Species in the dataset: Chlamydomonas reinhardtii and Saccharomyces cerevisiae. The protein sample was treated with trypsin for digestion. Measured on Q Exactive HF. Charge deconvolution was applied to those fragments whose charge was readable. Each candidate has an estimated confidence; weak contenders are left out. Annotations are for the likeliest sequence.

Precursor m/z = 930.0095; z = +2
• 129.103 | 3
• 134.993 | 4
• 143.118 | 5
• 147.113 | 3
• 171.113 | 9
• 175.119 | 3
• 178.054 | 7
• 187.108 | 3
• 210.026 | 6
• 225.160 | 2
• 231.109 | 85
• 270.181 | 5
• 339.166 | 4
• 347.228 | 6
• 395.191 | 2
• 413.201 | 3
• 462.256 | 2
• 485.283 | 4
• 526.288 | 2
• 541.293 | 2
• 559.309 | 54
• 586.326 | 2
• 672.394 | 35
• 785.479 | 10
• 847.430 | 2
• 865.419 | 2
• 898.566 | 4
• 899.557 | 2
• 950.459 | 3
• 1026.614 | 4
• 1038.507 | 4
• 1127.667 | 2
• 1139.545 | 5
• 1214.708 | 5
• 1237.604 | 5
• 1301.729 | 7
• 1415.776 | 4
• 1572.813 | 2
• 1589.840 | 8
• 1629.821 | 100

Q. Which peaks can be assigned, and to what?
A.
147.113 y1
347.228 y3
462.256 y4
559.309 y5
672.394 y6
785.479 y7
898.566 y8
1026.614 y9
1127.667 y10
1214.708 y11
1301.729 y12
1415.776 y13
1589.840 y15
171.113 b2
270.181 b3
129.103 y1-H2O
541.293 y5-H2O
1572.813 y15-NH3
143.118 a2
413.201 int LPDS

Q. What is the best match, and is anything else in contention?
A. GLVSSNSSTQLILPDSIK, 99%

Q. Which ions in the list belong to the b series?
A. b2 and b3.

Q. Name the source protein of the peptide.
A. SED5-binding protein 3 (SFB3, P38810, Saccharomyces cerevisiae), residues 673 to 690.

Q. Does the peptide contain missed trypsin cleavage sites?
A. Zero missed sites.

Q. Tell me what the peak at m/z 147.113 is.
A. The peak at m/z 147.113 belongs to y1, i.e. the last residue (K), charge 1+.